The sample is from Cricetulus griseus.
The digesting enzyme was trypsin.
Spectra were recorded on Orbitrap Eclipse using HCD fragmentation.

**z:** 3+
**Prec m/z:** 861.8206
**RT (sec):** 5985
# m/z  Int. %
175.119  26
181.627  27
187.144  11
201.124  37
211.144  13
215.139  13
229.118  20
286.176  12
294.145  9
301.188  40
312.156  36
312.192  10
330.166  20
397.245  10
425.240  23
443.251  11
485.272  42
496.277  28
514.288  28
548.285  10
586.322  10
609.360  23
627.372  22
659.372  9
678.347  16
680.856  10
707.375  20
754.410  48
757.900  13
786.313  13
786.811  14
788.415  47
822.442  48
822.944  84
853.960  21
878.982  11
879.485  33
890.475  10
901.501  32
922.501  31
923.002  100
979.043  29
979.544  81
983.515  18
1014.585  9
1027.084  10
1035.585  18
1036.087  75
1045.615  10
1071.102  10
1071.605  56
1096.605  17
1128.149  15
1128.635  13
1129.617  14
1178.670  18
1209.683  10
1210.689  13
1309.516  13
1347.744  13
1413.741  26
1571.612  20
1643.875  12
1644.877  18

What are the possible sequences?
EVTLALLSLPEAHLLTQPATPSPGK
Reliability: high

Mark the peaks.
y3 (301.188), y5 (485.272), y6 (586.322), y8 (754.410), y10 (983.515), y11 (1096.605), y12 (1209.683), y16 (1643.875), y16 2+ (822.442), y17 2+ (878.982), y18 2+ (922.501), y19 2+ (979.043), y20 2+ (1035.585), y21 2+ (1071.102), b2 (229.118), b3 (330.166), b4 (443.251), b5 (514.288), b6 (627.372), b3-H2O (312.156), b4-H2O (425.240), b5-H2O (496.277), b6-H2O (609.360), a2 (201.124), internal TLA (286.176), internal PEAHL (548.285), y16 2+ M+1 (822.944), y12 M+1 (1210.689), y16 M+1 (1644.877)
Further peaks fit a co-eluting peptide: TSFDDRLEDDDFDLIEENLGVK (3+), giving y6 (659.372), y7 (788.415), y8 (901.501), y9 (1014.585), y10 (1129.617), b11 (1309.516), b13 (1571.612)